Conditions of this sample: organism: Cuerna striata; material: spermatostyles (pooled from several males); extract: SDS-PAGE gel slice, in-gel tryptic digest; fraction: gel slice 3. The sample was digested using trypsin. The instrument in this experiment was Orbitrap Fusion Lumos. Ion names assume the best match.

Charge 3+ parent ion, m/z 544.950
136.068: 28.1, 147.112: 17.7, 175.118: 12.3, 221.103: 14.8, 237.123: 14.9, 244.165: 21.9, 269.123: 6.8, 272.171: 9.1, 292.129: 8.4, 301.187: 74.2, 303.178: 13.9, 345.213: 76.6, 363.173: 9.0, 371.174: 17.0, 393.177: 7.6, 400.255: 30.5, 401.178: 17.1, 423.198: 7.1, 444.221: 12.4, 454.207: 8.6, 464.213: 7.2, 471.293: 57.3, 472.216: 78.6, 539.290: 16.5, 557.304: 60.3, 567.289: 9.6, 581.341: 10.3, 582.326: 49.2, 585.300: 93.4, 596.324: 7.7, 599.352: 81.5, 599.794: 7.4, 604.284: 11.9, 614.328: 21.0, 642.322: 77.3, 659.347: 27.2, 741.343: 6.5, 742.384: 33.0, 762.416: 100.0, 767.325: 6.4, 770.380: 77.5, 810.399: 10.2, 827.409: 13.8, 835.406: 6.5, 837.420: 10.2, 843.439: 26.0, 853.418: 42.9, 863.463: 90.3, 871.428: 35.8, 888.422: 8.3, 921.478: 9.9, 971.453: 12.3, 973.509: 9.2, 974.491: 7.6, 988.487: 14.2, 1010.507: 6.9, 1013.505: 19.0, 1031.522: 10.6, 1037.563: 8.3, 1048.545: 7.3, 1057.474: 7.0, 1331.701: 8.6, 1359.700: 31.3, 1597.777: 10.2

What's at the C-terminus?
Lysine (K).

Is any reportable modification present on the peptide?
The answer is no.

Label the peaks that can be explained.
mz,ion
147.112,y1
244.165,y2
269.123,b2-NH3
292.129,internal YQ
301.187,y3
393.177,internal QTY
400.255,y4
401.178,b3
444.221,a4
454.207,b4-H2O
464.213,internal TYQA
471.293,y5
472.216,b4
557.304,a5
567.289,b5-H2O
582.326,y6-NH3
585.300,b5
599.352,y6
614.328,a6
642.322,b6
742.384,a7
762.416,y7
770.380,b7
843.439,a8
853.418,b8-H2O
863.463,y8
871.428,b8
973.509,y9-H2O
974.491,y9-NH3
1031.522,y10-NH3
1048.545,y10

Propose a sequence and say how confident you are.
ERDAIGQTYQAVGPK (confidence 0.99)

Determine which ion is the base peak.
The annotation at m/z 762.416 is y7, which stands for the last 7 residues (YQAVGPK), charge 1+.

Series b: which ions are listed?
b3, b4, b5, b6, b7 and b8.

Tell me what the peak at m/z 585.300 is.
m/z 585.300 = b5; the first 5 residues (ERDAI), charge 1+.

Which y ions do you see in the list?
y1, y2, y3, y4, y5, y6, y7, y8 and y10.